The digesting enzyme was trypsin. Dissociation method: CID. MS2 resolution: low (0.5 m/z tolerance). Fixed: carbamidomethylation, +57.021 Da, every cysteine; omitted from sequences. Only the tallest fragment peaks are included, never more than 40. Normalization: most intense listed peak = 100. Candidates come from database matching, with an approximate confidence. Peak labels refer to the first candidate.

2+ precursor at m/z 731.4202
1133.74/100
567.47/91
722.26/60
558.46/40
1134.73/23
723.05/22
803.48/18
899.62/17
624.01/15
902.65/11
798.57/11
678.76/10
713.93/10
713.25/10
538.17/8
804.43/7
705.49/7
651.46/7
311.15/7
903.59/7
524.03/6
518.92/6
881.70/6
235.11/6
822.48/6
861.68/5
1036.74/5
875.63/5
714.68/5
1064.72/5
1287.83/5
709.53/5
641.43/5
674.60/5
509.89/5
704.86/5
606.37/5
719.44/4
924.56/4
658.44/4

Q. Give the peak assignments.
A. y5 at 651.46; y6 at 798.57; y7 at 899.62; y8 at 1036.74; y8++ at 518.92; y9 at 1133.74; y9++ at 567.47; y10++ at 624.01; y11++ at 674.60; b8 at 924.56; b11 at 1287.83; y7-H2O at 881.70; y8-H2O++ at 509.89; y9-H2O++ at 558.46; b3-H2O at 311.15; parent-H2O++ at 722.26; y9 13C at 1134.73

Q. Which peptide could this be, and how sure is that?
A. NTIPHTFLHLIR (0.99)

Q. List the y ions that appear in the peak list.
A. y5, y6, y7, y8, y9, y10 and y11.

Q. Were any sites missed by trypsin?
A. No, none.